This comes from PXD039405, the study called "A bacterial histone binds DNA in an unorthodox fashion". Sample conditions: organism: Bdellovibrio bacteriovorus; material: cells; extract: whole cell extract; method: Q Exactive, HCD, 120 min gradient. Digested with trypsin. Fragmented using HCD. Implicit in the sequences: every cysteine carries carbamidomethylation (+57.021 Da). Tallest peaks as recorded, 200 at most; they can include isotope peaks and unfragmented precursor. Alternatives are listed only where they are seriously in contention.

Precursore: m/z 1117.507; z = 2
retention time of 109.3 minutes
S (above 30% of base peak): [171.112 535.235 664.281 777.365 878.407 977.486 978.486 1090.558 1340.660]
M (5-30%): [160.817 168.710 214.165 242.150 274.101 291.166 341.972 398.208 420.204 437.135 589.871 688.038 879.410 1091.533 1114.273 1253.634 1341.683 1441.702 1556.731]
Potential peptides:
* AVADSSM[+15.9949]DTSYIVTIEDEGSK (99%)
Modified residues: oxidation on M7; Theoretical neutral mass: 2232.9944 Da; From protein: General secretory pathway protein K (Bd1587, Q6MMN9); Location: 101-121; Species: Bdellovibrio bacteriovorus; Observed mass: 2232.999 Da
Assignments: b2 (171.112), b3 (242.150), internal ADS (274.101), y3 (291.166), y4 (420.204), internal DSSM[+15.9949] (437.135), y5 (535.235), y6 (664.281), y7 (777.365), y8 (878.407), y8 isotope (879.410), y9 (977.486), y9 isotope (978.486), y10 (1090.558), y11 (1253.634), y12 (1340.660), y13 (1441.702), y14 (1556.731)